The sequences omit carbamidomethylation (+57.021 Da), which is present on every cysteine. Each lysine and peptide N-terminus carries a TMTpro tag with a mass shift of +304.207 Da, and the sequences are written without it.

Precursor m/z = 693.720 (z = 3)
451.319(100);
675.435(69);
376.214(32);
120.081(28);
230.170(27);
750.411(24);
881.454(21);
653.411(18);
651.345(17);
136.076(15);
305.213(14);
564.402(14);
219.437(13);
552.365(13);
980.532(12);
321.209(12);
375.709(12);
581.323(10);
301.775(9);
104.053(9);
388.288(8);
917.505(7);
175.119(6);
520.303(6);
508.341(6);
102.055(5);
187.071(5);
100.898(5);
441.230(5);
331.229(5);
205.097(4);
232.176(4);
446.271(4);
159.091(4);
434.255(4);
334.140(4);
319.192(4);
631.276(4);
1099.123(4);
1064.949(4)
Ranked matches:
* TNMVMVFGEITTK: almost certain, 99%
Share of listed intensity explained: 47%
Cleavages seen: 7 of 12
Measured neutral mass: 2078.138 Da
Labelled peaks: y1 (451.319) | immonium F (120.081) | b4 (750.411) | b5 (881.454) | y3 (653.411) | b3 (651.345) | cleaved tag (305.213) | y2 (552.365) | immonium M (104.053) | b2 (520.303) | immonium E (102.055) | internal GE (187.071) | internal FG (205.097) | internal FGE (334.140)

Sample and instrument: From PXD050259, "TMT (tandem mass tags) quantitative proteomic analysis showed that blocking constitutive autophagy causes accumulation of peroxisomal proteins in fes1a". Biological source: Arabidopsis thaliana. The sample: material: seedlings; medium: MS solid medium. Proteins were cut into peptides with trypsin. Data were collected with HCD fragmentation on Q Exactive HF.